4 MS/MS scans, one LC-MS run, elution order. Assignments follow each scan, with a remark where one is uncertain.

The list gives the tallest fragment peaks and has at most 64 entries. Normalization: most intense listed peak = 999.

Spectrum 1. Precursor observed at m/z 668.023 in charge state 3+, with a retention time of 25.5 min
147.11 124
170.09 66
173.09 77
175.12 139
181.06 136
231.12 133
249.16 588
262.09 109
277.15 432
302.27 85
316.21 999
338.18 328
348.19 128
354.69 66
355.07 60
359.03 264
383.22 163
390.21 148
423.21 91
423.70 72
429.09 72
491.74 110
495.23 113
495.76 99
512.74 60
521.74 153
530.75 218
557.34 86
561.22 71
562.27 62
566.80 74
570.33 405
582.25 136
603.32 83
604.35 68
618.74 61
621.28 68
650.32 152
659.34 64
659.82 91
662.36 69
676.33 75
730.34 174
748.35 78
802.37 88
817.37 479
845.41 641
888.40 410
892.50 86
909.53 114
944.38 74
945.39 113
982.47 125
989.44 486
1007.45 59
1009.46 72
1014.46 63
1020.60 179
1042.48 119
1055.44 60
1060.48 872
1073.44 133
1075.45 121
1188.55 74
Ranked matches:
#1 RITAHEALKHPWVC[Carbamidomethyl]QR - 0.99
Calculated mass: 2001.0479 Da
Bonds covered: 8 of 15
Protein's organism: Mus musculus
Peaks accounted for:
175.12	y1
562.27	y4
748.35	y5
845.41	y6
423.21	y6++
982.47	y7
491.74	y7++
354.69	b6++
390.21	b7++
892.50	b8
1020.60	b9
570.33	b10-H2O++
Likely co-fragmented peptide: YLATASTMDHAR/2 at m/z 668.82, with b2 277.15, b3 348.19, y3 383.22, y6 730.34, y7 817.37, y8 888.40, y9 989.44, y10 1060.48

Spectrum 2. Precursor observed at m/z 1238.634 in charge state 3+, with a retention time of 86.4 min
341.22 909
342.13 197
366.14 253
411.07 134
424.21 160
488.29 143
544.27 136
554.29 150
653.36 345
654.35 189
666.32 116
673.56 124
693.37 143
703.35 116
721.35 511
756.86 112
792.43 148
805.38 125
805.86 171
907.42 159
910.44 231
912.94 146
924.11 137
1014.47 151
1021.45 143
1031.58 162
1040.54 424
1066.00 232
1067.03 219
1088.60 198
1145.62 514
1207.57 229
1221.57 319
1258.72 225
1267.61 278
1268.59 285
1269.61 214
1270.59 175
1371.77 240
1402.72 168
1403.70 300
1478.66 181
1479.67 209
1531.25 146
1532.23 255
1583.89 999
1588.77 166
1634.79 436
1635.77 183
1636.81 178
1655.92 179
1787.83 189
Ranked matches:
#1 VPITQNPC[Carbamidomethyl]PPLKEC[Carbamidomethyl]PPC[Carbamidomethyl]AAPDLLGGPSVFIFPPK - 0.90
Calculated mass: 3712.8820 Da
Bonds covered: 11 of 33
Peaks accounted for:
341.22	y3
488.29	y4
1031.58	y9
1088.60	y10
1145.62	y11
1258.72	y12
1371.77	y13
1583.89	y15
792.43	y15++
1040.54	y20++
1402.72	y26++
1531.25	y28++
653.36	b6
910.44	b8
1634.79	b14
1066.00	b19++
554.29	int PITQN
693.37	int PC[Carbamidomethyl]PPLK

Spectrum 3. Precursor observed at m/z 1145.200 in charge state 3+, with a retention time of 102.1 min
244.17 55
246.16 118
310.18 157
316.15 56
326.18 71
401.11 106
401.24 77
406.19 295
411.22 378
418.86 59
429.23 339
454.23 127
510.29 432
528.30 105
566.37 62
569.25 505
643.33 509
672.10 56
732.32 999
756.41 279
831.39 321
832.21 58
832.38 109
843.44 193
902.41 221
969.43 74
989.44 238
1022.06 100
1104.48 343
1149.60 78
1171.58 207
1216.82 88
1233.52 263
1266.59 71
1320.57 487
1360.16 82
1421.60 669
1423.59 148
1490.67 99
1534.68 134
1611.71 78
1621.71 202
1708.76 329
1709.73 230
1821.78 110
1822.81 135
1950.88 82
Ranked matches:
#1 ATLTVDKSSSTAYMELNSLTSEDSAVYYC[Carbamidomethyl]AR - 0.80
Peaks accounted for:
246.16	y2
406.19	y3
569.25	y4
732.32	y5
831.39	y6
902.41	y7
989.44	y8
1104.48	y9
1233.52	y10
1320.57	y11
1421.60	y12
1534.68	y13
1621.71	y14
1266.59	b24++
316.15	int TVD
429.23	int LTVD

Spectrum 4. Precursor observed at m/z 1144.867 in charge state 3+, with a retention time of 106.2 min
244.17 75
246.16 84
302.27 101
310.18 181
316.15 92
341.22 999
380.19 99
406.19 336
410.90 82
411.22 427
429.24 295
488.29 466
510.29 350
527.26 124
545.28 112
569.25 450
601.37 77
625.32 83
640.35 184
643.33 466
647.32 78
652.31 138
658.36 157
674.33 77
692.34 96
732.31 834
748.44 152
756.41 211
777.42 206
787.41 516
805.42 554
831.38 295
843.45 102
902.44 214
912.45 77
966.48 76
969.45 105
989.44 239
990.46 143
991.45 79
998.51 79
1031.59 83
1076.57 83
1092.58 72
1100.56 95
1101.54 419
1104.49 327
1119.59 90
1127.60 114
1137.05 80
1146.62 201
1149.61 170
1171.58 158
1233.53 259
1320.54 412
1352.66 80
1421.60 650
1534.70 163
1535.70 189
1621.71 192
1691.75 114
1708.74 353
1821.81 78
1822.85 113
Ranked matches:
#1 ATLTVDKSSSTAYMQLNSLTSEDSAVYYC[Carbamidomethyl]AR - 0.65
#2 ATLTVDQSSSTAYMQLNSLTSEDSAVYYC[Carbamidomethyl]AR - 0.20
More than one peptide fits the precursor and some of the fragments.
Peaks accounted for (top candidate):
246.16	y2
406.19	y3
569.25	y4
732.31	y5
831.38	y6
989.44	y8
1104.49	y9
1233.53	y10
1320.54	y11
1421.60	y12
1534.70	y13
1621.71	y14
1100.56	b21++
316.15	int TVD
429.24	int LTVD
1535.70	y13 M+1

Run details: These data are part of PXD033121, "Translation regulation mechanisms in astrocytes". Sample source (organism): Mus musculus. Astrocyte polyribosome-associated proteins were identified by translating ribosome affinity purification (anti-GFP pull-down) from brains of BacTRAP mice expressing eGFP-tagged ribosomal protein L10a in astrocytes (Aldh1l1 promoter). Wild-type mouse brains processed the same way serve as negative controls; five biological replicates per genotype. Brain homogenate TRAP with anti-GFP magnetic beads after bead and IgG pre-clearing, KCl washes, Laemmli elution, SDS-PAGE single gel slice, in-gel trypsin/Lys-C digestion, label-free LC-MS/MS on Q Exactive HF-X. Enzymatic digestion was performed using trypsin. The technique used to fragment the peptides was HCD.